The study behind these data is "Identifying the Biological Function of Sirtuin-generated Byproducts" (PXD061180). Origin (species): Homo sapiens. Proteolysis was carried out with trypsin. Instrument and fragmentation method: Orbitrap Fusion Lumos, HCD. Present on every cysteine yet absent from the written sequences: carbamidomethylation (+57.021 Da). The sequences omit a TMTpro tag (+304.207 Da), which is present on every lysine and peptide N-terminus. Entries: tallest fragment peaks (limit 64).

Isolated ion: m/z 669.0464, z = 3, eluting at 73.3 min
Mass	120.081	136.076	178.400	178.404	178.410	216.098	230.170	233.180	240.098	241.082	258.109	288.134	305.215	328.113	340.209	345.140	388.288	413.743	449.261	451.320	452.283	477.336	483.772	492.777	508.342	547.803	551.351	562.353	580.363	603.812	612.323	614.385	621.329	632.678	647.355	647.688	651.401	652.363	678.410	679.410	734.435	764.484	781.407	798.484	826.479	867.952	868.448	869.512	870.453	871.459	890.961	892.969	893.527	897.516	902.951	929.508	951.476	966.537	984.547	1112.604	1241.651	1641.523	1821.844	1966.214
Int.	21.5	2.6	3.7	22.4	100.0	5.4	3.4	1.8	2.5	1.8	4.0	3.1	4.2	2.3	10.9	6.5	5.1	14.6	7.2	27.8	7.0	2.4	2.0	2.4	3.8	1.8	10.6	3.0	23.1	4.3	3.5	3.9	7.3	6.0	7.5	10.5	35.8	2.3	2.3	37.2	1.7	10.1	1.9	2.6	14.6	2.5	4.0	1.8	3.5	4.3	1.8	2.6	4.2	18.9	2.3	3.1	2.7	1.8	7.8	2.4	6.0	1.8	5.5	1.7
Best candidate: FVQFASQELAEK 90%; FVQFASQEIAEK 10%
Modified residues: only the fixed ones
Chemical formula: C80[13C]14H147N17[15N]4O26
Calculated monoisotopic mass: 2004.1177 Da
Cleavages seen: 11 of 11
Measured neutral mass: 2004.117 Da
Annotation (first sequence):
451.320 → y1
580.363 → y2
651.401 → y3
764.484 → y4
893.527 → y5
452.283 → b1
551.351 → b2
679.410 → b3
826.479 → b4
897.516 → b5
984.547 → b6
1112.604 → b7
1241.651 → b8
562.353 → y2-H2O
966.537 → b6-H2O
798.484 → a4
216.098 → int(SQ)
240.098 → int(QE-H2O)
258.109 → int(QE)
345.140 → int(SQE)
120.081 → immonium F
305.215 → tag ion